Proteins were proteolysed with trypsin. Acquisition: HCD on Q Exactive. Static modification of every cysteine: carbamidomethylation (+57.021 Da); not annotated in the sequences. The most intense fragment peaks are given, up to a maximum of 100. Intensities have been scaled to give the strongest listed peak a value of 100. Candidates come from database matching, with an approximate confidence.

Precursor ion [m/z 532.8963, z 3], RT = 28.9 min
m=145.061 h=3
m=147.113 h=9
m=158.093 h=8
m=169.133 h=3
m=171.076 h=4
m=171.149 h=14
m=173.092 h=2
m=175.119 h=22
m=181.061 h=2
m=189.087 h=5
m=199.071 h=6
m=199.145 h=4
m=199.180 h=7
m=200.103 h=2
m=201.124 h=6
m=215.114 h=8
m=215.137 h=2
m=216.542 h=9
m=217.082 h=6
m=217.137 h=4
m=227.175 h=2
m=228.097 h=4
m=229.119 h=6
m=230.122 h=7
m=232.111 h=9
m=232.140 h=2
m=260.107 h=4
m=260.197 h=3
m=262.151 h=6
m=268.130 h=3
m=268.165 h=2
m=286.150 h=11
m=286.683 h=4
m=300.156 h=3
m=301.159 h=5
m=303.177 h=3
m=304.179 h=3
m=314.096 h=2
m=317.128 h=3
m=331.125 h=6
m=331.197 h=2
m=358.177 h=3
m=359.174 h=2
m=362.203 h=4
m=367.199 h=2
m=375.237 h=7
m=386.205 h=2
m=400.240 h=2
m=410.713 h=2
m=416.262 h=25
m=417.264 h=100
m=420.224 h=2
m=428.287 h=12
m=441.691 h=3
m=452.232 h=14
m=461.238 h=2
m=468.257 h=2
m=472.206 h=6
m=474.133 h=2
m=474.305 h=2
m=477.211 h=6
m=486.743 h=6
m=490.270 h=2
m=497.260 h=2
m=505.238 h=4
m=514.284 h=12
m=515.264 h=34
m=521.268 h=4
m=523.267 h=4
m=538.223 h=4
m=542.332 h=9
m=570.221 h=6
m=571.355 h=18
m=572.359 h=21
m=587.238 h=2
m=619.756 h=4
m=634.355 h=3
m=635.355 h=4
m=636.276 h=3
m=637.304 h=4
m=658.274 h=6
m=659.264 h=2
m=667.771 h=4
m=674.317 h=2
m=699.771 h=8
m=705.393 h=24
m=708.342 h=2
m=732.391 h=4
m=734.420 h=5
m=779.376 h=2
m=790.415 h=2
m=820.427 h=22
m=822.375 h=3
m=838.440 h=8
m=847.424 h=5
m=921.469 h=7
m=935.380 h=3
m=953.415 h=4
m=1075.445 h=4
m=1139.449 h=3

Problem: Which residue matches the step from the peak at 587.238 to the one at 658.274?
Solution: Difference 71.036, in line with alanine (A) (residue mass 71.037).

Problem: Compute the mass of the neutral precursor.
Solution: That works out to 1595.667 Da: (m/z − 1.00728) × 3.

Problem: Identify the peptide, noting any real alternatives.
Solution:
#1 VVCVGM[Oxidation]NYADHCR, probability 0.99

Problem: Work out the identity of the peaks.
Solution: [(175.119, "y1"), (472.206, "y3"), (587.238, "y4"), (658.274, "y5"), (935.380, "y7"), (1139.449, "y9"), (570.221, "y9^2"), (619.756, "y10^2"), (699.771, "y11^2"), (199.145, "b2"), (359.174, "b3"), (515.264, "b5"), (158.093, "y1-NH3"), (228.097, "y3-NH3^2"), (1075.445, "y9-CH4SO"), (538.223, "y9-CH4SO^2"), (667.771, "y11-CH4SO^2"), (497.260, "b5-H2O"), (171.149, "a2")]

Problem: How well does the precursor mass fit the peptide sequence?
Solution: Theory gives m/z 532.8954; the error is then +1.7 ppm.

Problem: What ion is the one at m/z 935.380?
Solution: m/z 935.380 corresponds to y7, i.e. the last 7 residues (NYADHCR), charge 1+.

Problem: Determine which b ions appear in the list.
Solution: b2, b3 and b5.